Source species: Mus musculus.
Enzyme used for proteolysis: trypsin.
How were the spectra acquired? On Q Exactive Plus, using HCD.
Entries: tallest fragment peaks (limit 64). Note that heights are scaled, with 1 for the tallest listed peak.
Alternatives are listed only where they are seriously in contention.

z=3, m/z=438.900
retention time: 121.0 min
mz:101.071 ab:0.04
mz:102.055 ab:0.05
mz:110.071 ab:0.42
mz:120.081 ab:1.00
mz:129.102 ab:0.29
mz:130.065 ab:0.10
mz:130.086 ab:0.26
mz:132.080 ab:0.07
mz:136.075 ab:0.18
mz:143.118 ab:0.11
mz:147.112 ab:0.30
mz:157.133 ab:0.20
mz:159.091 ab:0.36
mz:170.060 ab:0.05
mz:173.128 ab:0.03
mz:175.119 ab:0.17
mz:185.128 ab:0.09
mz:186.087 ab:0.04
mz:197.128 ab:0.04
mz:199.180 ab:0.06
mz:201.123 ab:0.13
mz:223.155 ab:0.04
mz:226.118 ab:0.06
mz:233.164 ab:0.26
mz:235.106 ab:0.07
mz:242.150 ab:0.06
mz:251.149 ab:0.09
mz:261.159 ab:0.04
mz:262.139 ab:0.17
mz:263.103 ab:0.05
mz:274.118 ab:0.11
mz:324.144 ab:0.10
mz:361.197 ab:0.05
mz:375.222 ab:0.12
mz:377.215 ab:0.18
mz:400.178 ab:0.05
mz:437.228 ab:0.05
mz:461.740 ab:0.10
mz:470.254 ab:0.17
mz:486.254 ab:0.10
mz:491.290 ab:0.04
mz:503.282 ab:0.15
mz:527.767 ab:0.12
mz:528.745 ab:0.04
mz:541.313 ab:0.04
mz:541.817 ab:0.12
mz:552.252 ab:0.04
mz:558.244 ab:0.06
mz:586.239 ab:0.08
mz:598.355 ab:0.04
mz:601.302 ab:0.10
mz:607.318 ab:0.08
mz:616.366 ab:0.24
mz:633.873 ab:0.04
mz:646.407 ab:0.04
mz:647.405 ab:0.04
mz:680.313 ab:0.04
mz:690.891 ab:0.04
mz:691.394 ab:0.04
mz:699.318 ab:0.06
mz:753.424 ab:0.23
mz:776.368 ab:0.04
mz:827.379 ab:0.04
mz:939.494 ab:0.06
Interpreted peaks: {"147.112": "y1 +K", "262.139": "y2 +D", "375.222": "y3 +L", "503.282": "y4 +Q", "616.366": "y5 +I", "753.424": "y6 +H", "377.215": "y6 2+", "939.494": "y7 +W", "470.254": "y7 2+", "527.767": "y8 2+ +D", "601.302": "y9 2+ +F", "261.159": "b2 +LF", "699.318": "b5 +DWH", "129.102": "y1-H2O", "130.086": "y1-NH3", "486.254": "y4-NH3", "598.355": "y5-H2O", "233.164": "a2", "223.155": "internal-HI-CO", "235.106": "internal-FD-CO", "242.150": "internal-IQ", "251.149": "internal-HI", "263.103": "internal-FD", "324.144": "internal-WH", "437.228": "internal-WHI", "552.252": "internal-DWHI", "586.239": "internal-FDWH", "101.071": "Q immonium", "110.071": "H immonium", "120.081": "F immonium", "159.091": "W immonium"}
Best candidate: LFDWHIQLDK
Probability correct: 0.99
Modified residues: none
Molecular formula: C63H91N15O16
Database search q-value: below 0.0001
Organism: Mus musculus
Precursor neutral mass: 1313.678 Da